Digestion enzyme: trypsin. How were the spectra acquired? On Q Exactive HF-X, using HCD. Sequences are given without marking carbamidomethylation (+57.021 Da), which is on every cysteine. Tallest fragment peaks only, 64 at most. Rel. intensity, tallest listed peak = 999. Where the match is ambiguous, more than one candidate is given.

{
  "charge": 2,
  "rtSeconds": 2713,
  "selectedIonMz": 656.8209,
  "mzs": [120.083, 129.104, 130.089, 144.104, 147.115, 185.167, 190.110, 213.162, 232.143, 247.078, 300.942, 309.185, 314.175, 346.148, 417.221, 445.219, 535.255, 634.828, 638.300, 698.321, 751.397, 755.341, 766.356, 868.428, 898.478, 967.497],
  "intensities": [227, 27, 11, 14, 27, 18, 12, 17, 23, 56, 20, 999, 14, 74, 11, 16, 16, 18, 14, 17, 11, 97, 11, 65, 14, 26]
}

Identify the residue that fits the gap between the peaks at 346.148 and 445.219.
They sit 99.071 apart, and that matches valine (V) (residue mass 99.068).

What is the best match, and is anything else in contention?
MDVVLGYSTDGR, probability 99%

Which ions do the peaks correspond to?
y2 at 232.143, b2 at 247.078, internal DVV at 314.175, b3 at 346.148, a4 at 417.221, b4 at 445.219, y5 at 535.255, y6 at 698.321, y7 at 755.341, y8 at 868.428, y9 at 967.497

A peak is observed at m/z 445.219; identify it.
Ion: b4. m/z: 445.219. Corresponds to the first 4 residues (MDVV), charge 1+.

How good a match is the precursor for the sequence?
Theory gives m/z 656.8137; the error is then +10.9 ppm.

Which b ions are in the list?
b2, b3 and b4.